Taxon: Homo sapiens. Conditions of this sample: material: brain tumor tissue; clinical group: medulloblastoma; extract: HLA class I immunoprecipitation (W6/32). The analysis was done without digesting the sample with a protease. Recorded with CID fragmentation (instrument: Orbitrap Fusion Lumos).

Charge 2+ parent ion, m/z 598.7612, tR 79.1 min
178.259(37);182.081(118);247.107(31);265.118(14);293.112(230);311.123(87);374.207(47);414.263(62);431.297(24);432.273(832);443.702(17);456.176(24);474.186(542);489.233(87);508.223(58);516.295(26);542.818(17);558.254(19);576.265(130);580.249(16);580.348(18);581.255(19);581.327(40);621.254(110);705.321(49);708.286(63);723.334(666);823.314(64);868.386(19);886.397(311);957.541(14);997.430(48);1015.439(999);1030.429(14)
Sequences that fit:
* PYLDSFYEY, 99%
PTMs: none | Formula: C59H73N9O18 | Mass error: +0.4 ppm | Intensity explained: 74% | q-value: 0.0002 | Protein's organism: Homo sapiens | Neutral mass: 1195.508 Da | Stretches of unproven order: P1-L3
Peak annotations: y1 at 182.08, y2-H2O at 293.11, y2 at 311.12, b3 at 374.21, y3-H2O at 456.18, y3 at 474.19, b4 at 489.23, b5-H2O at 558.25, b5 at 576.27, y4 at 621.25, b6-H2O at 705.32, y5 at 708.29, b6 at 723.33, y6 at 823.31, b7-H2O at 868.39, b7 at 886.40, b8-H2O at 997.43, b8 at 1015.44